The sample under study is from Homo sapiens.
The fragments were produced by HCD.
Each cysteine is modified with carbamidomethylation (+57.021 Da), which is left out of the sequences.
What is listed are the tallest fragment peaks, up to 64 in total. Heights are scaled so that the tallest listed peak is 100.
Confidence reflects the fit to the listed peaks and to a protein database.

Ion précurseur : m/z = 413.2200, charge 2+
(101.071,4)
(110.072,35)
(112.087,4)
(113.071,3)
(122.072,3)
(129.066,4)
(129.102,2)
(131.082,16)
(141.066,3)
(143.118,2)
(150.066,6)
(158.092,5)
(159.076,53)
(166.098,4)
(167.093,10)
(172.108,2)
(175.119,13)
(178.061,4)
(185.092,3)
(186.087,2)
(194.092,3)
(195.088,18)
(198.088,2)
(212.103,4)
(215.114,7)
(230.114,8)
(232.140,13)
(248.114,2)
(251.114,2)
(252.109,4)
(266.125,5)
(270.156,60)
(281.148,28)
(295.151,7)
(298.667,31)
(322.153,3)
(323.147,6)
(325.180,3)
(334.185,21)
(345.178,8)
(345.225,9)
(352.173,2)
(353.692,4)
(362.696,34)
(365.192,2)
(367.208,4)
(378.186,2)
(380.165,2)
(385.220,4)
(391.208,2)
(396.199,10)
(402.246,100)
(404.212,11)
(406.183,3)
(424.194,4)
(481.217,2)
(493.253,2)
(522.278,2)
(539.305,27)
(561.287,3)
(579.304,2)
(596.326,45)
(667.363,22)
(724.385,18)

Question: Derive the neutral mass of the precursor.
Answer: 824.425 Da. Working: subtract the proton mass 1.00728 from the m/z, then multiply by 2.

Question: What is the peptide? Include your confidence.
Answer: TGAGHGIGR
Probability: 99%
Other possibilities: none in contention

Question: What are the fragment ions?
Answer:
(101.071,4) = int. GA-CO
(110.072,35) = imm H
(112.087,4) = imm R-NH3
(113.071,3) = ?
(122.072,3) = ?
(129.066,4) = int. GA
(129.102,2) = ?
(131.082,16) = a2
(141.066,3) = b2-H2O
(143.118,2) = ?
(150.066,6) = ?
(158.092,5) = y1-NH3
(159.076,53) = b2
(166.098,4) = ?
(167.093,10) = int. GH-CO
(172.108,2) = ?
(175.119,13) = y1
(178.061,4) = ?
(185.092,3) = ?
(186.087,2) = int. GAG
(194.092,3) = ?
(195.088,18) = int. GH
(198.088,2) = ?
(212.103,4) = b3-H2O
(215.114,7) = y2-NH3
(230.114,8) = b3
(232.140,13) = y2
(248.114,2) = ?
(251.114,2) = ?
(252.109,4) = int. GHG
(266.125,5) = int. AGH
(270.156,60) = y5++
(281.148,28) = ?
(295.151,7) = ?
(298.667,31) = y6++
(322.153,3) = ?
(323.147,6) = int. GAGH
(325.180,3) = ?
(334.185,21) = y7++
(345.178,8) = ?
(345.225,9) = y3
(352.173,2) = ?
(353.692,4) = ?
(362.696,34) = y8++
(365.192,2) = int. GHGI
(367.208,4) = ?
(378.186,2) = ?
(380.165,2) = ?
(385.220,4) = y4-NH3
(391.208,2) = ?
(396.199,10) = a5
(402.246,100) = y4
(404.212,11) = prec-H2O++
(406.183,3) = b5-H2O
(424.194,4) = b5
(481.217,2) = b6
(493.253,2) = ?
(522.278,2) = y5-NH3
(539.305,27) = y5
(561.287,3) = ?
(579.304,2) = y6-NH3
(596.326,45) = y6
(667.363,22) = y7
(724.385,18) = y8

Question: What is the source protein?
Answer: 17-beta-hydroxysteroid dehydrogenase 13 (HSD17B13, Q7Z5P4), residues 42 to 50; number of other genes with the same peptide: 1.

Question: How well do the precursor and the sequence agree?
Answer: The calculated m/z is 413.2199, so the error is +0.2 ppm.